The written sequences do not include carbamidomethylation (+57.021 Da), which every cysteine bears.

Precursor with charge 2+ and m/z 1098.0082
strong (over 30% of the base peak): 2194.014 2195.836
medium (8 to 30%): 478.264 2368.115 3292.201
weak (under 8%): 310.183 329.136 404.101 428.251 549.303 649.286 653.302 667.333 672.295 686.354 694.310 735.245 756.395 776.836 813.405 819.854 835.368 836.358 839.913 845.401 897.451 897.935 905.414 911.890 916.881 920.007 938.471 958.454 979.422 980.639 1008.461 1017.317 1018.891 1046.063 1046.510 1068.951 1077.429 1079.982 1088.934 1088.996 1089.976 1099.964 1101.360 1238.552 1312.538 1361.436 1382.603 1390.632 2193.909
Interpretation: SGLVAEQAGGSSTAGDEEAPAYK
Est. probability: 0.90
Formula: C91H143N25O38
Error: -0.3 ppm
Bonds covered: 8 of 22
Precursor neutral mass: 2194.002 Da
Stretches of unproven order: S1-A5, Q7-A8, G10-S11, S12-A14, G15-E18, P20-K23
Marked peaks: [(428.25, "b5"), (478.26, "y4"), (549.30, "y5"), (667.33, "b7-H2O"), (756.40, "b8"), (813.41, "b9"), (819.85, "y17(2+)"), (979.42, "y9"), (1089.00, "p-H2O(2+)"), (1238.55, "y12"), (1382.60, "y14")]

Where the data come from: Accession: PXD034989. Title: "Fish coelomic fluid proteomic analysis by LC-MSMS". The peptides result from digestion with trypsin. MS instrument: timsTOF Pro.